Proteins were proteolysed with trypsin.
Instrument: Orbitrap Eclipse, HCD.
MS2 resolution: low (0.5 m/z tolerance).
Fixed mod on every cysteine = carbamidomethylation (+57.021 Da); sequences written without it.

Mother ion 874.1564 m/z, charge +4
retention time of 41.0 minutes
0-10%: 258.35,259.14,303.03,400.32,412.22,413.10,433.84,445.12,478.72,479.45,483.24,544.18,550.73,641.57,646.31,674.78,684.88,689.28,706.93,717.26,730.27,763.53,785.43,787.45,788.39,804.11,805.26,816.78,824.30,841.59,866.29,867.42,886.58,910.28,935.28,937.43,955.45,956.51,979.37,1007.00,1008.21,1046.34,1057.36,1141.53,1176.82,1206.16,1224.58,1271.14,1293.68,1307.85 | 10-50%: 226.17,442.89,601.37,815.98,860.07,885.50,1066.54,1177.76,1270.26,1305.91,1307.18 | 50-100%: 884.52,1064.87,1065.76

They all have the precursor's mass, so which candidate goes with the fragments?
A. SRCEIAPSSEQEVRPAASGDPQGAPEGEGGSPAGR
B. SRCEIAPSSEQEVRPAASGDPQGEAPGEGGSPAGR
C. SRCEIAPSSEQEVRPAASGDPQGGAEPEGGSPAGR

B

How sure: very strong
Ion assignments: 400.32 = y(4), 601.37 = y(7), 787.45 = y(9), 884.52 = y(10), 442.89 = y(10)(2+), 955.45 = y(11), 1141.53 = y(13), 646.31 = b(5), 1007.00 = b(19)(2+), 1270.26 = b(24)(2+), 1305.91 = b(25)(2+), 226.17 = b(2)-H2O, 1064.87 = b(20)(2+) or b(32)(3+), 885.50 = y(10) M+1